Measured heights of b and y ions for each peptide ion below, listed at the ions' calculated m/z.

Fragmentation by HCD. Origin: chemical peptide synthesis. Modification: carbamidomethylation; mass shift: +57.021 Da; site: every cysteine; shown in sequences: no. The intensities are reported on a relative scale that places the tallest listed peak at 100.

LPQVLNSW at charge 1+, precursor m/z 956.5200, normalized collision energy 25
[
211.144:6.00 <b2>
292.129:8.00 <y2>
339.203:30.00 <b3>
438.271:100.00 <b4>
519.256:10.00 <y4>
551.355:75.00 <b5>
618.325:10.00 <y5>
665.398:62.99 <b6>
746.383:7.00 <y6>
752.430:45.00 <b7>
843.436:38.99 <y7>
]

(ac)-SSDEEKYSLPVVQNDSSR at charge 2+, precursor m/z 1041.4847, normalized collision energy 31
[
175.119:4.00 <y1>
262.151:2.00 <y2>
332.109:24.00 <b3>
349.183:18.99 <y3>
461.151:27.00 <b4>
464.210:3.00 <y4>
578.253:7.00 <y5>
590.194:10.00 <b5>
706.311:12.00 <y6>
718.289:2.00 <b6>
746.891:8.00 <y13^2>
805.380:13.00 <y7>
811.413:2.00 <y14^2>
875.934:2.00 <y15^2>
881.352:16.00 <b7>
904.448:4.00 <y8>
968.384:8.00 <b8>
976.963:1.00 <y17^2>
1001.501:100.00 <y9>
1081.468:4.00 <b9>
1114.585:16.00 <y10>
1201.617:35.01 <y11>
1364.680:30.00 <y12>
1492.775:5.00 <y13>
1621.818:1.00 <y14>
]

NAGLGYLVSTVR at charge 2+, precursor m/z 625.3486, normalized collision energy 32
[
175.119:7.00 <y1>
186.087:79.00 <b2>
243.109:60.01 <b3>
274.187:2.00 <y2>
356.193:6.00 <b4>
375.235:4.00 <y3>
413.214:3.00 <b5>
462.267:23.00 <y4>
561.336:29.00 <y5>
576.278:2.00 <b6>
674.420:36.01 <y6>
837.483:22.00 <y7>
894.504:100.00 <y8>
1007.588:16.00 <y9>
1064.610:39.99 <y10>
1135.647:1.00 <y11>
]